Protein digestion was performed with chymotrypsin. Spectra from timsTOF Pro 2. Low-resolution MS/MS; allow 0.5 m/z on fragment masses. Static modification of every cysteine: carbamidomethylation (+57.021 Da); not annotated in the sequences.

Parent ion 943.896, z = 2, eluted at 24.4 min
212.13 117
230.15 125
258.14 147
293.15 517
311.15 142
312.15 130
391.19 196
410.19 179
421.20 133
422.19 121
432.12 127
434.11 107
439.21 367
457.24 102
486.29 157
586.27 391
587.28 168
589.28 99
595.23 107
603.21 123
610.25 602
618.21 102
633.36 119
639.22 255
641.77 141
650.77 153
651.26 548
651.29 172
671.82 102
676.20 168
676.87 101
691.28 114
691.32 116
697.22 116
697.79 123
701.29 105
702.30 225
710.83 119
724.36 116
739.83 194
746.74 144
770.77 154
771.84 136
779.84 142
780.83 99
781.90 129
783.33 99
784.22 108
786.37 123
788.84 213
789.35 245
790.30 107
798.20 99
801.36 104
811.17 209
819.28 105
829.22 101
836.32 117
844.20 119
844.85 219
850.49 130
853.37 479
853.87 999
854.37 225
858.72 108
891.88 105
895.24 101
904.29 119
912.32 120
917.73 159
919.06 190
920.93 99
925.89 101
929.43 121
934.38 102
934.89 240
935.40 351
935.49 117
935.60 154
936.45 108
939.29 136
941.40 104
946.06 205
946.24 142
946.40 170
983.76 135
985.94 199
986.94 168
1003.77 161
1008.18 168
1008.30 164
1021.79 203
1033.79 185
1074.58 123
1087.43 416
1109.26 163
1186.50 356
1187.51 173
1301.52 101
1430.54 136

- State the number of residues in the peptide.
  It has 16 residues.

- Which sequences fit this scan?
  KELDENGDGEVDFQEY (confident)

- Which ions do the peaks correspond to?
  b12++: 651.26
b15++: 853.37
b10: 1087.43
y4: 586.27
y3: 439.21
b11: 1186.50
precursor-H2O++: 934.89
b11 isotope: 1187.51
b4: 486.29
b2: 258.14
y2: 311.15
b13-H2O: 1430.54
a2: 230.15
b7: 786.37
y7: 929.43
y7-NH3: 912.32
y5: 701.29
b9-NH3: 941.40
b12: 1301.52
y6-NH3: 783.33